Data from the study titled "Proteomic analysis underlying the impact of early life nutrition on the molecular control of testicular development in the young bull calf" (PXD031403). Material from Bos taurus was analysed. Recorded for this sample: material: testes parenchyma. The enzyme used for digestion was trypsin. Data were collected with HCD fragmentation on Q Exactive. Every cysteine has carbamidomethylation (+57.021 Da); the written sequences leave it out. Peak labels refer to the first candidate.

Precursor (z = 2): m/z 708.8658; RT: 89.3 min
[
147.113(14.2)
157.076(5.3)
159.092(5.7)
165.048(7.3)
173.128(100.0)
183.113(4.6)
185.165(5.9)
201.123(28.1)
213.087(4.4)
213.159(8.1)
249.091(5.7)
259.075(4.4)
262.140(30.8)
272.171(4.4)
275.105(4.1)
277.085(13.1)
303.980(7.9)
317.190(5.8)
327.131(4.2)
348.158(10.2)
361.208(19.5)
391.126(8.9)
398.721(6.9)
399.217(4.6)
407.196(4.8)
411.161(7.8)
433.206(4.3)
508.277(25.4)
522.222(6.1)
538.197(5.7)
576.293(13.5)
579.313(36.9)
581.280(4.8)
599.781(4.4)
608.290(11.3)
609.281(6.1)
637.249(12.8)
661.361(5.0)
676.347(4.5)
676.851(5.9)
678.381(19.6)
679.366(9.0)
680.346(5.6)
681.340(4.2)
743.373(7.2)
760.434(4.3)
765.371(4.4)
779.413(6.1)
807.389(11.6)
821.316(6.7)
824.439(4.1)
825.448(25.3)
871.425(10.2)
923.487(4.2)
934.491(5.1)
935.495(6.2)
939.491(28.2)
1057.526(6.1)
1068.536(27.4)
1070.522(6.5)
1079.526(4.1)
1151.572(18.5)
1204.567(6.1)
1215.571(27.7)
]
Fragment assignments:
ion	m/z
y2 +PR	272.171
y6	743.373
y7 +Q	871.425
y9 +FW	1204.567
b2 +VL	213.159
a2	185.165
W immonium	159.092
Sequence: VLFWQDLDQPR [0.90]
Mods: none | Formula: C66H97N17O18 | Theoretical neutral mass: 1415.7197 Da | Matched intensity: 7% | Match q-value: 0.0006 | Source protein: Low-density lipoprotein receptor-related protein (LRP5, F1N1K8) | Species: Bos taurus | Order taken from the database: V1-L2, F3-W4, D6-Q9, P10-R11
Likely interfering peptide: TVM(+15.99)ENFVAFVDK (2+, m/z 708.34): y1 147.113, b2 201.123, y2 262.140, b3 348.158, y3 361.208, y4 508.277, y5 579.313, y6 678.381, y7 825.448, y8 939.491, y9 1068.536, y10 1215.571